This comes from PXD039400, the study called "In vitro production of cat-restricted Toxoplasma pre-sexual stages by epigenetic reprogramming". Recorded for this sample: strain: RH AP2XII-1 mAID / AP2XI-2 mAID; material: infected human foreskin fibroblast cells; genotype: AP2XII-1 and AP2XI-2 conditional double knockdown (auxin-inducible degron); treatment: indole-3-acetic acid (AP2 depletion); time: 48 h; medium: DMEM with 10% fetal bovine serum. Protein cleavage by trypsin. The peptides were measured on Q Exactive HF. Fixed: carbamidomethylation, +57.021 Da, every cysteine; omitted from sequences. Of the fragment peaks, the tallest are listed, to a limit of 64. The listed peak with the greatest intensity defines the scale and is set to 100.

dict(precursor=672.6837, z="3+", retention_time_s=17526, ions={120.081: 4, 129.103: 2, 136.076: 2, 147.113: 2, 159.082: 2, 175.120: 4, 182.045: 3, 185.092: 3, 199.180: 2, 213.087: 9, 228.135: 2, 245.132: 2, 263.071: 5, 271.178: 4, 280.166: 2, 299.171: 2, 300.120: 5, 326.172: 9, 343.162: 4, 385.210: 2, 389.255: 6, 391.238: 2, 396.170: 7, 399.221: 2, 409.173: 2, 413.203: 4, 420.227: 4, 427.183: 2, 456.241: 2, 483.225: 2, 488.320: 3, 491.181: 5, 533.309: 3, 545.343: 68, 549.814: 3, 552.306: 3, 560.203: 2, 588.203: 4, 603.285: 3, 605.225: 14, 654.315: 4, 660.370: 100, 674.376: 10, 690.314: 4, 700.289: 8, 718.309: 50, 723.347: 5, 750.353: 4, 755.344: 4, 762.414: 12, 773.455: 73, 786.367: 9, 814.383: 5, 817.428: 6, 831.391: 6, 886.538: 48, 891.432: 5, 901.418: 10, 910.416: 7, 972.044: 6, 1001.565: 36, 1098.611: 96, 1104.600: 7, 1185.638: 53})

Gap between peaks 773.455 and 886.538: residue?
The match is leucine or isoleucine (L/I): gap 113.083, residue mass 113.084.

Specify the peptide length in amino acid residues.
It contains 18 residues.

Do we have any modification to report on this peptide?
Yes, oxidation on M2.

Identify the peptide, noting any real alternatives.
DM[Oxidation]IDNLLSPDLIDGVLTR - 99%

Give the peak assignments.
175.120 [y1], 185.092 [internal SP], 213.087 [internal PD], 228.135 [internal NL], 263.071 [b2], 300.120 [internal SPD], 326.172 [internal PDL], 343.162 [internal IDN], 385.210 [internal IDGV], 389.255 [y3], 413.203 [internal LSPD], 427.183 [b4-CH4SO], 488.320 [y4], 491.181 [b4], 545.343 [y5], 549.814 [y10 2+], 588.203 [b5-NH3], 605.225 [b5], 654.315 [b6-CH4SO], 660.370 [y6], 690.314 [a6], 718.309 [b6], 773.455 [y7], 831.391 [b7], 886.538 [y8], 1001.565 [y9], 1098.611 [y10]

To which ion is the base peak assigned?
m/z 660.370 is assigned as y6, that is, the last 6 residues (DGVLTR), charge 1+.

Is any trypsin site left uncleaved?
Count: 0.

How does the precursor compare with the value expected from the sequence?
With a calculated m/z of 672.6821, the error comes to +2.4 ppm.

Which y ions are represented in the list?
y1, y3, y4, y5, y6, y7, y8, y9 and y10.